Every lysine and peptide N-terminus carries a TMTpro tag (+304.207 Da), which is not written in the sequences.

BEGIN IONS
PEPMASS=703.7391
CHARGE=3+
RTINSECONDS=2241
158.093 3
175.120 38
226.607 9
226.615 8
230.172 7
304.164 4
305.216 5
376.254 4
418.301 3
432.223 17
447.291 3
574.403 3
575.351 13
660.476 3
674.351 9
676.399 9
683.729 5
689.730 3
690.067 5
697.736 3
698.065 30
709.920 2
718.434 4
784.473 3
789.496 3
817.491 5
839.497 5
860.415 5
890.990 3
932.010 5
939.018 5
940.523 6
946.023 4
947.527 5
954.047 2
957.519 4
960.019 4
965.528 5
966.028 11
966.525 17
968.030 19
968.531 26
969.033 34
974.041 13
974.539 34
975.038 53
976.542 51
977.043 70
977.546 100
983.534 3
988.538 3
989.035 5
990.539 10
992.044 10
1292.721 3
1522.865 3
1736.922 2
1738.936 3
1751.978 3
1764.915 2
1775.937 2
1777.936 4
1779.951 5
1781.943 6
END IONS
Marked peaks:
m/z 175.120: y1 +R
m/z 304.164: y2 +E
m/z 432.223: y3 +Q
m/z 674.351: y5 +IE
m/z 860.415: y7 +GE
m/z 1292.721: y8 +K
m/z 418.301: b1 +I
m/z 574.403: b2 +R
m/z 817.491: b4 +NE
m/z 718.434: b7(2+) +KGE
m/z 839.497: b9(2+) +IE
m/z 158.093: y1-NH3
m/z 709.920: b7-NH3(2+)
m/z 789.496: a4
m/z 697.736: precursor-H2O(3+)
m/z 698.065: precursor-NH3(3+)
m/z 676.399: internal NEK
m/z 305.216: whole tag
Proposed sequence: IRNEKGEIEQER
Probability: 99%
Error: +5.7 ppm
Explained intensity: 20%
Cleavages seen: 8 of 11
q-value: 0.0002
Order not fixed by the main ion series: N3-E4, G6-E7, I8-E9

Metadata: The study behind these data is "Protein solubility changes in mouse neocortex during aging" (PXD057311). The sample originates from Mus musculus. Experimental condition: run type: fraction series; material: neocortex; fraction: basic pH fraction 64. Cleavage enzyme: trypsin. Mass spectrometer Orbitrap Exploris 480, fragmentation HCD.